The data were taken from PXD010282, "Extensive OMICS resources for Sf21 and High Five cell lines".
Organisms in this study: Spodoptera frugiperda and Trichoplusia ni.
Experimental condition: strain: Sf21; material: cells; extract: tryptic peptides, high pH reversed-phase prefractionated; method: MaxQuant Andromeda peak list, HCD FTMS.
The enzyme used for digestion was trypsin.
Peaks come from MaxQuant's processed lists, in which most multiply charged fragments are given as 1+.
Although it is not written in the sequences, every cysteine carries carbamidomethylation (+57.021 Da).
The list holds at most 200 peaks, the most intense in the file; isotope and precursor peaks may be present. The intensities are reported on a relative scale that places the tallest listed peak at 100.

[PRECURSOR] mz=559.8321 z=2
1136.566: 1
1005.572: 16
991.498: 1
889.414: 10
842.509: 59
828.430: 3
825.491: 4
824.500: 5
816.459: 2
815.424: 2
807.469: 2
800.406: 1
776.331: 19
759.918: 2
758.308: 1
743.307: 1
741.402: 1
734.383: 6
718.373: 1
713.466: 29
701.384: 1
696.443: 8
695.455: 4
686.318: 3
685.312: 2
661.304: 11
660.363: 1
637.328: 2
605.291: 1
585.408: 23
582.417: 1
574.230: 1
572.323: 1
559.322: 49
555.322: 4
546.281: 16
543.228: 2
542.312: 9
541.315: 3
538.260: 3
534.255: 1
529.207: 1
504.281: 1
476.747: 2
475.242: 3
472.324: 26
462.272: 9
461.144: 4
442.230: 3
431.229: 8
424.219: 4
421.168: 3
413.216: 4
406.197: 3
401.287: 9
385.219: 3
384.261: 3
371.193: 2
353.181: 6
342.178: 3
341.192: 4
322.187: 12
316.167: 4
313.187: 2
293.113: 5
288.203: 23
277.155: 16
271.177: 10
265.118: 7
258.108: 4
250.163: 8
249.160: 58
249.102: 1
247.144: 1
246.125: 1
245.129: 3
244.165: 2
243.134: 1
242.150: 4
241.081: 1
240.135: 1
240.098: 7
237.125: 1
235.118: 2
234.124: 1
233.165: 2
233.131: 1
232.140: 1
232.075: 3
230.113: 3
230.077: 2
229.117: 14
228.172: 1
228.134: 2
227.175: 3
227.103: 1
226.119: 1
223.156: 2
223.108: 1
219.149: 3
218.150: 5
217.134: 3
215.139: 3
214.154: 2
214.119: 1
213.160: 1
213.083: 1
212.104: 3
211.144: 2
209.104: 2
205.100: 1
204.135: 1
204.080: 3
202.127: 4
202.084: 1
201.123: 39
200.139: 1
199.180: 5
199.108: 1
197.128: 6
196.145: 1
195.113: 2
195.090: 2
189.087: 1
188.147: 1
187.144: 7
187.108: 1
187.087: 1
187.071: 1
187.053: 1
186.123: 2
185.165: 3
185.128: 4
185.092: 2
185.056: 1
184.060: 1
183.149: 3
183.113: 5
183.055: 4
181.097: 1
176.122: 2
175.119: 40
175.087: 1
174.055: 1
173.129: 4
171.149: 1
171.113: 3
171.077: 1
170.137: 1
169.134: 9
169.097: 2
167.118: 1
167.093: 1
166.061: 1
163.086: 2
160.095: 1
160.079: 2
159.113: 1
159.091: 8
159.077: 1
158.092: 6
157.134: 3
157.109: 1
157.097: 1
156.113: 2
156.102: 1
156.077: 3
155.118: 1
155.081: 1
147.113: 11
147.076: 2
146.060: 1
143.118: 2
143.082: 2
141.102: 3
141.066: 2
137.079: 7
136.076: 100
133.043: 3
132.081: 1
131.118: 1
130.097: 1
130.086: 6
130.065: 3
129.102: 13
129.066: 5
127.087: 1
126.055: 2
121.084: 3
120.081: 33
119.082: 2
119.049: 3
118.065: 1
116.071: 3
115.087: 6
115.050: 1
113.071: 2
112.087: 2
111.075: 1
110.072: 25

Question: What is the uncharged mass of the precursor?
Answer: With 1.00728 as the proton mass, (m/z − 1.00728) × 2 = 1117.650 Da.

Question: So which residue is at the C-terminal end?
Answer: Arginine (R)

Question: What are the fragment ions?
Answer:
175.119  y_1
288.203  y_2
401.287  y_3
472.324  y_4
585.408  y_5
713.466  y_6
842.509  y_7
1005.572  y_8
277.155  b_2
406.197  b_3
534.255  b_4
718.373  b_6
157.109  y_1-18
158.092  y_1-17
271.177  y_2-17
384.261  y_3-17
696.443  y_6-17
824.500  y_7-18
249.160  a_2
157.134  internal LA-28
185.128  internal LA
199.180  internal IL-28
214.154  internal QL-28
227.175  internal IL
230.113  internal EQ-28
240.098  internal EQ-18
242.150  internal QL
258.108  internal EQ
265.118  internal YE-28
293.113  internal YE
313.187  internal QLA
353.181  internal EQL-18
371.193  internal EQL
421.168  internal YEQ
442.230  internal EQLA
112.087  immonium R-17
136.076  immonium Y
137.079  immonium Y+i
176.122  y_1+i
250.163  a_2+i

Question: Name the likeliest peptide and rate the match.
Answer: LYEQLAILR
Posterior probability: 99%

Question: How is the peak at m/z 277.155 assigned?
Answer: For m/z 277.155, the assignment is b_2: the first 2 residues (LY), charge 1+.

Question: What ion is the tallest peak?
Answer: m/z 136.076 is labelled immonium Y, which refers to the immonium ion of tyrosine.